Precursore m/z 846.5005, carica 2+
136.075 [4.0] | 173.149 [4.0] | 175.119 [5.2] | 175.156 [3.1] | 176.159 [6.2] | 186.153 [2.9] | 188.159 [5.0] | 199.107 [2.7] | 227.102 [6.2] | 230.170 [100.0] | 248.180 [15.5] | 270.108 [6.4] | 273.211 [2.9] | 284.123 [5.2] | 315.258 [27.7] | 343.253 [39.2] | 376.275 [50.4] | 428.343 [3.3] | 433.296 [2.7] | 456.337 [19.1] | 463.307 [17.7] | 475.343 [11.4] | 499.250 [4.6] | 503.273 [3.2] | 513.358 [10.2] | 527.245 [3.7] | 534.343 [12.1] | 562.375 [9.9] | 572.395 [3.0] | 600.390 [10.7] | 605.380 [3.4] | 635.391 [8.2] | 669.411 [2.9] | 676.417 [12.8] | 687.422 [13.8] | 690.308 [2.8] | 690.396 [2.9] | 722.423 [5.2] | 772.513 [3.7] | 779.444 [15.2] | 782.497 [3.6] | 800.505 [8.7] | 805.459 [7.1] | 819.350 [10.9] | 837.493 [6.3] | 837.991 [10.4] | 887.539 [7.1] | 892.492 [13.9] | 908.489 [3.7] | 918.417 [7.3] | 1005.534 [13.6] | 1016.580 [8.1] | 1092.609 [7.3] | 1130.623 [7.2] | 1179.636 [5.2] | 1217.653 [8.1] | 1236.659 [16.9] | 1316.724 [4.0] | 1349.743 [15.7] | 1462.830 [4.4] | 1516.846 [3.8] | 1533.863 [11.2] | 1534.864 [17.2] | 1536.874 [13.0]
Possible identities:
1. [TMT6plex]-ILGSSLSENSVK[TMT6plex] (prob. 0.99)
Error: -0.4 ppm; Matched intensity: 65%; Source protein: Protein spartin (spartin, Q9VN45); Location: 461-472; Observed mass: 1690.986 Da; Residues the ladder does not order: none
Peak identities: 376.275 (y(1)); 475.343 (y(2)); 562.375 (y(3)); 676.417 (y(4)); 805.459 (y(5)); 892.492 (y(6)); 1092.609 (y(8)); 1179.636 (y(9)); 1236.659 (y(10)); 1349.743 (y(11)); 343.253 (b(1)); 456.337 (b(2)); 513.358 (b(3)); 600.390 (b(4)); 687.422 (b(5)); 800.505 (b(6)); 887.539 (b(7)); 1016.580 (b(8)); 1130.623 (b(9)); 1217.653 (b(10)); 1316.724 (b(11)); 669.411 (b(5)-H2O); 782.497 (b(6)-H2O); 315.258 (a(1)); 428.343 (a(2)); 572.395 (a(4)); 772.513 (a(6)); 837.493 (prec-H2O(2+)); 837.991 (prec-NH3(2+)); 230.170 (cleaved tag)

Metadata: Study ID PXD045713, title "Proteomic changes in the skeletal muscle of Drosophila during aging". Origin (species): Drosophila melanogaster. Sample details: run type: fraction series; strain: w1118; material: thorax (skeletal muscle), male; mixed conditions: age 1 week and 8 weeks; fraction: 3. Protease: trypsin. The instrument was Orbitrap Fusion, and the fragmentation method was HCD.